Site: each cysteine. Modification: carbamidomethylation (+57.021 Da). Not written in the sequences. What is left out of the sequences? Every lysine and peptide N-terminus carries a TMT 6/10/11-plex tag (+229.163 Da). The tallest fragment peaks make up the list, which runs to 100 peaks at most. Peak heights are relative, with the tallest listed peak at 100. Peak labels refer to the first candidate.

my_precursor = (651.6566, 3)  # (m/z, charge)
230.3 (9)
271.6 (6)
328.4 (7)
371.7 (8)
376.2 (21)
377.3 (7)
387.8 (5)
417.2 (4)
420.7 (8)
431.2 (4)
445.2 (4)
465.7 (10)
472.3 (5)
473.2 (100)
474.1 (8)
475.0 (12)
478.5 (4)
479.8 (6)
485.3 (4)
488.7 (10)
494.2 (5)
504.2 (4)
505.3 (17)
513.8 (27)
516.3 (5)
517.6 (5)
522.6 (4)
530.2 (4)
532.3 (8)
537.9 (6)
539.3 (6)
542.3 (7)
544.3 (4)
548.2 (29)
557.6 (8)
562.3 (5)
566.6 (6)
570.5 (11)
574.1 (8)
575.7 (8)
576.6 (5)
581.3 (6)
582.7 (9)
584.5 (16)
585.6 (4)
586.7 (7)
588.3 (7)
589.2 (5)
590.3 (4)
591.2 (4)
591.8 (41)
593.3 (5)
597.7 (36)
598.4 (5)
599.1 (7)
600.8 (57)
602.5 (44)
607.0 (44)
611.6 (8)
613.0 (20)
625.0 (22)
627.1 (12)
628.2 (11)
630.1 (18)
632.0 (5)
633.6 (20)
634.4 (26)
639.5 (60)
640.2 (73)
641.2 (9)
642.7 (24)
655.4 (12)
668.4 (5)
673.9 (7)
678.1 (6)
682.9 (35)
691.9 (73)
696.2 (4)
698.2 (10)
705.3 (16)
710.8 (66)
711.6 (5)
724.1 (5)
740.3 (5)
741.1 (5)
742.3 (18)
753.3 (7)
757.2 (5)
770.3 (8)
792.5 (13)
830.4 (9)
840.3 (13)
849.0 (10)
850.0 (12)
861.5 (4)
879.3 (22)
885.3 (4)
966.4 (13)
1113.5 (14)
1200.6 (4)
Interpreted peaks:
m/z 271.6: y3-H3PO4^2
m/z 371.7: y5-H3PO4^2
m/z 376.2: y1
m/z 377.3: y1 isotope
m/z 420.7: y5^2
m/z 445.2: y6-H3PO4^2
m/z 473.2: y2
m/z 474.1: y2 isotope
m/z 488.7: y7-H3PO4^2
m/z 505.3: b3
m/z 532.3: y8-H3PO4^2
m/z 537.9: y7^2
m/z 542.3: y3-H3PO4
m/z 548.2: b9-H2O^2
m/z 581.3: y8^2
m/z 591.8: b10-H2O^2
m/z 600.8: b10^2
m/z 625.0: y9^2
m/z 640.2: y3
m/z 641.2: y3 isotope
m/z 655.4: y4-H3PO4
m/z 668.4: y10^2
m/z 691.9: b12-H3PO4^2
m/z 705.3: b5
m/z 740.3: b13-H3PO4^2
m/z 742.3: y5-H3PO4
m/z 753.3: y4
m/z 792.5: b6
m/z 840.3: y5
m/z 879.3: b7
m/z 966.4: b8
m/z 1113.5: b9
m/z 1200.6: b10
Proposed sequence: SSTLSSSSM(ox)SLS(ph)PK - firm
Modified residues: oxidation on M9 and phosphorylation on S12; Formula: C72[13C]8H140N17[15N]2O32PS; Monoisotopic mass: 1951.9579 Da; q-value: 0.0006; Protein match: T-box transcription factor TBX3 (TBX3, O15119); Taxon: Homo sapiens; Observed mass: 1951.948 Da; Order taken from the database: S1-T3

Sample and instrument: Taxon: Homo sapiens. Sample details: strain: HEK293T; material: cells; extract: phosphopeptide enrichment (Fe-NTA); fraction: 6. The digesting enzyme was trypsin. Measured on Orbitrap Fusion Lumos (CID). Expect fragment mass errors of up to 0.5 m/z.